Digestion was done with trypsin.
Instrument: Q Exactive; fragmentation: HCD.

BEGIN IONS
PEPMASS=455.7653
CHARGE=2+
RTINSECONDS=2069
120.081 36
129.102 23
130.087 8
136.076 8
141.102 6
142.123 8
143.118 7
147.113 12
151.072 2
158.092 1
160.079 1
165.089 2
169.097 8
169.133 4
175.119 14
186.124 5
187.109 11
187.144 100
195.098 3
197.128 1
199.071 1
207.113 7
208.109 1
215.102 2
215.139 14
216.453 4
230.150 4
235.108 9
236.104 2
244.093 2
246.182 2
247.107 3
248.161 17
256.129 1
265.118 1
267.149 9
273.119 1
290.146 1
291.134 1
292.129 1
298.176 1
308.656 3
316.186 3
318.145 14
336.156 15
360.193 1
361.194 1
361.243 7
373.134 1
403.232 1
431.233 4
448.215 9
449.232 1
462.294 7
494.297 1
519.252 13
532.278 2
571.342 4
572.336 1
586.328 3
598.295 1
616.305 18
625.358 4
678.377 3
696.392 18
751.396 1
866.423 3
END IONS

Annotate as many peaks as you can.
y1 147.113
y2 248.161
y3 361.243
y4 462.294
y5 625.358
y6 696.392
b2 215.139
b4 449.232
y1-H2O 129.102
y1-NH3 130.087
y2-H2O 230.150
y6-H2O 678.377
b2-H2O 197.128
b4-H2O 431.233
b5-H2O 532.278
a2 187.144
internal AY-CO 207.113
internal AY 235.108
internal YT-H2O 247.107
internal YT 265.118
internal TLT-H2O 298.176
internal TLT 316.186
internal AYT-H2O 318.145
internal AYT 336.156
Imm-Y 136.076

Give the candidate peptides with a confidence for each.
#1 TIAYTLTK, 99%

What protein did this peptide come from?
Potassium-transporting ATPase alpha chain 2 (Atp12a, Q9Z1W8), residues 786 to 793.

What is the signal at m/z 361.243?
m/z 361.243 is assigned as y3, that is, the last 3 residues (LTK), charge 1+.